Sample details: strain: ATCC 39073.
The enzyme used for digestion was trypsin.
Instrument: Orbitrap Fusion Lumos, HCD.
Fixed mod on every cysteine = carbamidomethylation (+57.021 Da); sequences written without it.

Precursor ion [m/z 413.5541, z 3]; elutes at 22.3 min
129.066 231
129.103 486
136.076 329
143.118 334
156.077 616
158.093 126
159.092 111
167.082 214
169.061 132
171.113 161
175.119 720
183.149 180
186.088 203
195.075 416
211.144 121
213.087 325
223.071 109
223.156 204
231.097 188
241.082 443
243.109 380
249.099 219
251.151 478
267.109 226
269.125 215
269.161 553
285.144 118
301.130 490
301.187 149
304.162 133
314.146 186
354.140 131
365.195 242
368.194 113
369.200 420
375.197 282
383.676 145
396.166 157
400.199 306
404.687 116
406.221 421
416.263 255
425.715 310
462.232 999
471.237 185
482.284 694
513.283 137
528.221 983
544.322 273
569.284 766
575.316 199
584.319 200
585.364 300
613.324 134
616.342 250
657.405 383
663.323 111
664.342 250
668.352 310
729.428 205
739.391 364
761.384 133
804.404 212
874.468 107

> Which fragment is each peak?
y1-NH3 at 158.093 | y1 at 175.119 | y2 at 304.162 | b3 at 365.195 | y3 at 375.197 | y4 at 462.232 | y5 at 575.316 | b6 at 664.342 | y7 at 761.384 | y8 at 874.468

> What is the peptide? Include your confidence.
VQHLGELSAER [near certain, 99%]
Another precursor seems to contribute: HEFNPMLGHR, 3+, precursor 413.20. Ions: b2 at 267.109 | y3 at 369.200 | y4 at 482.284 | b4 at 528.221 | y5 at 613.324